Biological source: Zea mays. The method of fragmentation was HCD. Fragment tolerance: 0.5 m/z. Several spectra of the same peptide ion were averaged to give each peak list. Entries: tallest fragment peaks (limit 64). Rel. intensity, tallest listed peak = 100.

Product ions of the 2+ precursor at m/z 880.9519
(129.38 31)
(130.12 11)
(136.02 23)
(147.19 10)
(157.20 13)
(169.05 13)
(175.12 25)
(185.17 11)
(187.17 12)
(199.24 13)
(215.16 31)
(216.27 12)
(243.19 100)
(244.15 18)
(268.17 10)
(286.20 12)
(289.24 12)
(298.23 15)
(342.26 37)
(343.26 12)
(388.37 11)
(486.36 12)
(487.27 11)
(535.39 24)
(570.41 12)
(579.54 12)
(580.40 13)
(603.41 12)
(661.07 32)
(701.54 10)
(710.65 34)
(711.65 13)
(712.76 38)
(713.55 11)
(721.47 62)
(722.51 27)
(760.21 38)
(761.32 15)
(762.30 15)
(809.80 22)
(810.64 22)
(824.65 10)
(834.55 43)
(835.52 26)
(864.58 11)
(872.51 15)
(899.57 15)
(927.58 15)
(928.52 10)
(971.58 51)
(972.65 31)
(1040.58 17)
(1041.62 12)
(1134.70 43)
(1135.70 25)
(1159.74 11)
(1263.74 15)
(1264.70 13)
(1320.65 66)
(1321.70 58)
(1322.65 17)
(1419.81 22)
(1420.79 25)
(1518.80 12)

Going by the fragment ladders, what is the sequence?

The precursor sits at m/z 880.9519 with charge 2+, so the neutral mass is 1759.889 Da.

y series, C-terminal residue first, counted from water plus a proton (19.018):
y1 175.12: +156.10 = R
y2 289.24: +114.12 = N
y3 388.37: +99.13 = V
y4 535.39: +147.02 = F
y? 721.47: +186.08 = possibly W, or A + D, or E + G, or S + V (order not shown)
y? 834.55: +113.08 = L/I
y? 971.58: +137.03 = H
y? 1134.70: +163.12 = Y
y? 1263.74: +129.04 = E
y? 1320.65: +56.91 = G
y? 1419.81: +99.16 = V
y? 1518.80: +98.99 = V
From the last y ion to the whole peptide (MH+): 242.10 = possibly E + L/I, or K/Q + N (order not shown)

b series, read from the N-terminus, starting from a proton (1.007):
b2 243.19: +242.18 = possibly E + L/I, or K/Q + N (order not shown)
b3 342.26: +99.07 = V
b? 927.58: +585.32 = unidentified residues
b? 1040.58: +113.00 = L/I

These singly charged ions give only part of the sequence: [242.18]VVGEYHL[186.08]FVNR. I and L are not distinguished.

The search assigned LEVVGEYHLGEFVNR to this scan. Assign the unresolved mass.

242.18 = LE (calculated 242.127)
186.08 = GE (calculated 186.064)
Whole peptide: calculated 1759.889 Da, measured 1759.889.

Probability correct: 99%
Annotation: Imm-Y (136.02); y1-H2O (157.20); y1 (175.12); a2 (215.16); b2 (243.19); y2 (289.24); b3 (342.26); y3 (388.37); y8^2+ (486.36); y4 (535.39); y11^2+ (661.07); y12-H2O^2+ (701.54); y12^2+ (710.65); y6 (721.47); y6 isotope (722.51); y13^2+ (760.21); y14^2+ (824.65); y7 (834.55); y7 isotope (835.52); a8 (899.57); b8 (927.58); b8 isotope (928.52); y8 (971.58); y8 isotope (972.65); b9 (1040.58); b9 isotope (1041.62); y9 (1134.70); y9 isotope (1135.70); y10 (1263.74); y10 isotope (1264.70); y11 (1320.65); y11 isotope (1321.70); y12 (1419.81); y13 (1518.80)